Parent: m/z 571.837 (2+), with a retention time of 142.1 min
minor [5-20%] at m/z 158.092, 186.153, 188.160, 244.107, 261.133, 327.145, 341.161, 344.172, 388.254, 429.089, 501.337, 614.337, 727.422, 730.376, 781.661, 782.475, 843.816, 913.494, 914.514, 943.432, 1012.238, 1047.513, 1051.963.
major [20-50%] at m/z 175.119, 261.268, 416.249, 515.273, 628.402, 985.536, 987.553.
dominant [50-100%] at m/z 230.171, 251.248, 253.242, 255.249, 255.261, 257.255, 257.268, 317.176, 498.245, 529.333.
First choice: [+229.1629]-WLVPGWR
How sure: 99%
Mods: a TMT 6/10/11-plex tag on the N-terminus
Organism: Cyprinodon variegatus
Neutral mass: 1141.659 Da
Explained peaks: y1 (175.119), y4 (515.273), y5 (614.337), y6 (727.422), b1 (416.249), b2 (529.333), b3 (628.402), b5 (782.475), y1-NH3 (158.092), y2-NH3 (344.172), y4-NH3 (498.245), a1 (388.254), a2 (501.337), internal PGW (341.161), whole tag (230.171)

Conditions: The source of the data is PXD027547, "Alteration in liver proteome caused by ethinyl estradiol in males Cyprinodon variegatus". Origin (species): Cyprinodon variegatus. Recorded for this sample: run type: fraction series; material: liver; sex: male; TMT mix: 5 ethinyl estradiol 100 ng/L pools and 5 solvent control (DMSO) pools; time: 7 days exposure. Digested with trypsin. MS used: LTQ Orbitrap Elite.